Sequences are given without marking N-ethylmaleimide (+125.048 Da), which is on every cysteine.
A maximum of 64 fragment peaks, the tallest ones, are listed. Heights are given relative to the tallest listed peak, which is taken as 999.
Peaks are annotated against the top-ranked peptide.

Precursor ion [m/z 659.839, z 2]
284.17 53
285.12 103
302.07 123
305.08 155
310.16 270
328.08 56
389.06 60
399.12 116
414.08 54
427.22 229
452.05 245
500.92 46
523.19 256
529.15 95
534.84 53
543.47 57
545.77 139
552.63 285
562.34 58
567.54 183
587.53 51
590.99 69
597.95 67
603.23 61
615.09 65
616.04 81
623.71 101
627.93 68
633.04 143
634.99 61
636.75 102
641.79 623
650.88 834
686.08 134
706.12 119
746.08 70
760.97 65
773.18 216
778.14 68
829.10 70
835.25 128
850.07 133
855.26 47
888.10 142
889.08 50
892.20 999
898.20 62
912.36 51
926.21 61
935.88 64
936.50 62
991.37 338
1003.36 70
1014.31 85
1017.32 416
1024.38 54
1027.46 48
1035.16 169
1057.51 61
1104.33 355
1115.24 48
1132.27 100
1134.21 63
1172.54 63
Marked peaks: y5 at 590.99; y6 at 706.12; y7 at 835.25; y8 at 892.20; y9 at 991.37; y10 at 1104.33; y10++ at 552.63; y11++ at 603.23; b3 at 328.08; b4 at 427.22; b8 at 829.10; b10 at 1057.51; b11 at 1172.54; b3-H2O at 310.16; a4 at 399.12; parent-H2O++ at 650.88
First choice: LTLVGEN[Deamidated]TEVDK
Confidence: 98%
PTMs: deamidation on N7
Theoretical neutral mass: 1317.6664 Da
Matched intensity: 43%
Bonds covered: 10 of 11
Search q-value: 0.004
Measured neutral mass: 1317.663 Da
Stretches of unproven order: E9-V10

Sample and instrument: The digestion used trypsin. Instrument and fragmentation method: Orbitrap Fusion Lumos, CID. The fragment scans are low resolution (about ±0.5 m/z).